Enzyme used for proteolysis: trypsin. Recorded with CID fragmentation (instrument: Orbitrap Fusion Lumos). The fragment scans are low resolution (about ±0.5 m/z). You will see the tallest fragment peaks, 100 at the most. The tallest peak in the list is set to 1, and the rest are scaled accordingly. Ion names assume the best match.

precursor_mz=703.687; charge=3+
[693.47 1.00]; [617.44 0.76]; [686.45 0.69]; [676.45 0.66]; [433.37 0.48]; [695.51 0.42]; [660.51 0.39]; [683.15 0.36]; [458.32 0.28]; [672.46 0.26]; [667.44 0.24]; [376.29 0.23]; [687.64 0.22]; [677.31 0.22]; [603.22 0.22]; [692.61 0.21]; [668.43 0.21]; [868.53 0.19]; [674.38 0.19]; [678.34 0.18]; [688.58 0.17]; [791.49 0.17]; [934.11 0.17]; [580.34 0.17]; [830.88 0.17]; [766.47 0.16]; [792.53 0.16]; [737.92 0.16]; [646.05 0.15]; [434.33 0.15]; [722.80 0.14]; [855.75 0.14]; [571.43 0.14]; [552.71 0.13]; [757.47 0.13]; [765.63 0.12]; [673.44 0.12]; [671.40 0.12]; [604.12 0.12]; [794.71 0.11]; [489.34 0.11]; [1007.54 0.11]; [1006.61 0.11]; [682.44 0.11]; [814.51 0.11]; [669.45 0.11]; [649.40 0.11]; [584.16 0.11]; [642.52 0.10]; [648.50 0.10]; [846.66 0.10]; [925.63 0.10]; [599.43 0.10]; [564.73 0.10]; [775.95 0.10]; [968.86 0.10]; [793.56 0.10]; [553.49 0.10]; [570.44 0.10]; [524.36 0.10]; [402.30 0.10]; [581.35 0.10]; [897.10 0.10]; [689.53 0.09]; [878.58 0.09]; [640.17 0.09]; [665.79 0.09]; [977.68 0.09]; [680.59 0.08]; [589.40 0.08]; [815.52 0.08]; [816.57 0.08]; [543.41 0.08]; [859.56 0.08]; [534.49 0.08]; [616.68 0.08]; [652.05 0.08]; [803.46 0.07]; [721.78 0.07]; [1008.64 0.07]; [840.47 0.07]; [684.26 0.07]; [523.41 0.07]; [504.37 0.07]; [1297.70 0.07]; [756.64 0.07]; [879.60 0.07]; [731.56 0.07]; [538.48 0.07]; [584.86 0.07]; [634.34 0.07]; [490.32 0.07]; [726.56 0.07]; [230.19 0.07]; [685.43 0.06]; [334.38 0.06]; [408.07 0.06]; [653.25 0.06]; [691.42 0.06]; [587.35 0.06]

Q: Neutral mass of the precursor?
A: 2108.039 Da, i.e. (m/z − 1.00728) × 3.

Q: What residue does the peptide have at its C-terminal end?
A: It is lysine (K).

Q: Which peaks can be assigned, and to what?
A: 433.37: y2; 667.44: y4; 376.29: y1; 791.49: b5; 580.34: y3; 434.33: y2 13C; 765.63: b11 2+; 1006.61: b7; 814.51: y5; 649.40: y4-H2O; 584.16: b8 2+; 648.50: b9 2+; 878.58: b6; 543.41: y7-H2O 2+; 721.78: b10 2+; 490.32: b2; 334.38: y4 2+

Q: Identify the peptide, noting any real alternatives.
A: (tmt)-M(ox)LSTLSQC(cam)EFSM(ox)GK(tmt)
How sure: 99%
Other contenders: nothing close